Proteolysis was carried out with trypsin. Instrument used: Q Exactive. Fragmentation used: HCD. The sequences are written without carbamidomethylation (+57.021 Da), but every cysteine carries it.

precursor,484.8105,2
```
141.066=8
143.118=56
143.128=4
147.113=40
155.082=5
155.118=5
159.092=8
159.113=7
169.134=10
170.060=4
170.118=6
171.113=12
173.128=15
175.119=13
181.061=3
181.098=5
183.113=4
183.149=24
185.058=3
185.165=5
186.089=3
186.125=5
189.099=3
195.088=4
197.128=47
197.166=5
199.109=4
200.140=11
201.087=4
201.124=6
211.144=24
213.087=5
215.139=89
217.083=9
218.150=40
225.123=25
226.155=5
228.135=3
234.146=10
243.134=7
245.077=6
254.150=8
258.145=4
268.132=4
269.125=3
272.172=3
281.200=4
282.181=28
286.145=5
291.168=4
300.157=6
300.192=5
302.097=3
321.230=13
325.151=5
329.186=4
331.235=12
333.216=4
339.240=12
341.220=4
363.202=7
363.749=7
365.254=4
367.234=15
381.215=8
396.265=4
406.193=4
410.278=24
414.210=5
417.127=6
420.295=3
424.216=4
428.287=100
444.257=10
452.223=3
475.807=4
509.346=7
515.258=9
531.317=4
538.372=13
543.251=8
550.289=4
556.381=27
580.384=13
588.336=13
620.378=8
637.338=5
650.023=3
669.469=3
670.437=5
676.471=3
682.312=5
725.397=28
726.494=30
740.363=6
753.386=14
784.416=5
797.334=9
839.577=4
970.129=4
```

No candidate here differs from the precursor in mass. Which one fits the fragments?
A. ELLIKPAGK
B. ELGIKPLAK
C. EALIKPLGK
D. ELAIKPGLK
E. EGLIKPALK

B = ELGIKPLAK. Looking at matched b and y ions, we get 6 for A, 12 for B, 4 for C, 6 for D and 8 for E.

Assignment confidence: 0.99
Labelled peaks: y1 at 147.113 | y2-H2O at 200.140 | y2-NH3 at 201.124 | a2 at 215.139 | y2 at 218.150 | b2-H2O at 225.123 | b2 at 243.134 | int. PLA at 282.181 | b3 at 300.157 | y3 at 331.235 | int. IKP at 339.240 | y7++ at 363.749 | b7-H2O++ at 367.234 | y4-H2O at 410.278 | y8++ at 420.295 | y4 at 428.287 | precursor-H2O++ at 475.807 | y5 at 556.381 | b6-H2O at 620.378 | y6 at 669.469 | y7 at 726.494 | y8 at 839.577